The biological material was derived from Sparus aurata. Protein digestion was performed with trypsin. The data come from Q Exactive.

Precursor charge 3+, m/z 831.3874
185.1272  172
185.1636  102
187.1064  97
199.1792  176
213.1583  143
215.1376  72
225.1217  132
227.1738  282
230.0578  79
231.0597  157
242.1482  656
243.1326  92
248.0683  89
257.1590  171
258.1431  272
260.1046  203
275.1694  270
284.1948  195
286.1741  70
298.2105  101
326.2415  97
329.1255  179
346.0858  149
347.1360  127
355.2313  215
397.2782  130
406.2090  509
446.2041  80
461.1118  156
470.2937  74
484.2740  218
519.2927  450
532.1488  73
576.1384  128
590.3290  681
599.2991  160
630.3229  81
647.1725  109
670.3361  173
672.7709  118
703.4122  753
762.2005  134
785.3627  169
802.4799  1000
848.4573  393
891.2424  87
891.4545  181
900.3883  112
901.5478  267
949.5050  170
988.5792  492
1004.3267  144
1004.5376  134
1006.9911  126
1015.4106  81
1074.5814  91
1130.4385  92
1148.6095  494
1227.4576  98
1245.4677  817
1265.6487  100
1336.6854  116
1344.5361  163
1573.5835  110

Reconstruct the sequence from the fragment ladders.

Neutral mass 2491.140 Da (precursor m/z 831.3874, 3+).

Take water plus a proton (19.018) as the start and read the y series from the C-terminus:
y2 275.1694: +256.1516 = maybe K + Q; order not shown
y3 406.2090: +131.0396 = M
y4 519.2927: +113.0837 = L/I
y5 590.3290: +71.0363 = A
y6 703.4122: +113.0832 = L/I
y7 802.4799: +99.0677 = V
y8 901.5478: +99.0679 = V
y9 988.5792: +87.0314 = S
y10 1148.6095: +160.0303 = C(+57.02)
From the last y ion to the whole peptide (MH+): 1343.54 = an open gap

b series, read from the N-terminus, beginning at a proton (1.007):
b2 242.1482: +241.1409 = maybe L/I + Q; order not shown
b3 355.2313: +113.0831 = L/I
b4 484.2740: +129.0427 = E
b5 599.2991: +115.0251 = D
b6 670.3361: +71.0370 = A
b7 785.3627: +115.0266 = D
b8 900.3883: +115.0256 = D
b9 1015.4106: +115.0223 = D
b10 1130.4385: +115.0279 = D
b11 1245.4677: +115.0292 = D
b12 1344.5361: +99.0684 = V

That gives [241.1409 Da]LEDADDDDDVC[Carbamidomethyl]SVVLALM[256.1516 Da]; these steps do not settle the rest. Leu and Ile weigh the same, so both are written L.

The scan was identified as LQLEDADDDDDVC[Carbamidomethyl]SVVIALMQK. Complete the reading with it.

241.1409 = LQ (calculated 241.143)
256.1516 = QK (calculated 256.154)
Calculated mass 2491.146 Da; observed 2491.140 Da.

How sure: 0.99
Labelled peaks:
m/z 185.1272: internal-IA
m/z 185.1636: internal-VI-CO
m/z 187.1064: internal-SV
m/z 213.1583: internal-VI
m/z 215.1376: internal-LE-CO
m/z 225.1217: b2-NH3
m/z 230.0578: internal-C[Carbamidomethyl]S-H2O
m/z 231.0597: internal-DD
m/z 242.1482: b2
m/z 243.1326: internal-LE
m/z 248.0683: internal-C[Carbamidomethyl]S
m/z 257.1590: y2-H2O
m/z 258.1431: y2-NH3
m/z 260.1046: internal-VC[Carbamidomethyl]
m/z 275.1694: y2
m/z 284.1948: internal-VIA
m/z 286.1741: internal-SVV
m/z 298.2105: internal-IAL
m/z 329.1255: internal-VC[Carbamidomethyl]S-H2O
m/z 346.0858: internal-DDD
m/z 347.1360: internal-VC[Carbamidomethyl]S
m/z 355.2313: b3
m/z 397.2782: internal-VIAL
m/z 406.2090: y3
m/z 446.2041: internal-VC[Carbamidomethyl]SV
m/z 461.1118: internal-DDDD
m/z 484.2740: b4
m/z 519.2927: y4
m/z 590.3290: y5
m/z 599.2991: b5
m/z 670.3361: b6
m/z 703.4122: y6
m/z 785.3627: b7
m/z 802.4799: y7
m/z 900.3883: b8
m/z 901.5478: y8
m/z 988.5792: y9
m/z 1015.4106: b9
m/z 1130.4385: b10
m/z 1148.6095: y10
m/z 1227.4576: b11-H2O
m/z 1245.4677: b11
m/z 1344.5361: b12
m/z 1573.5835: b14-H2O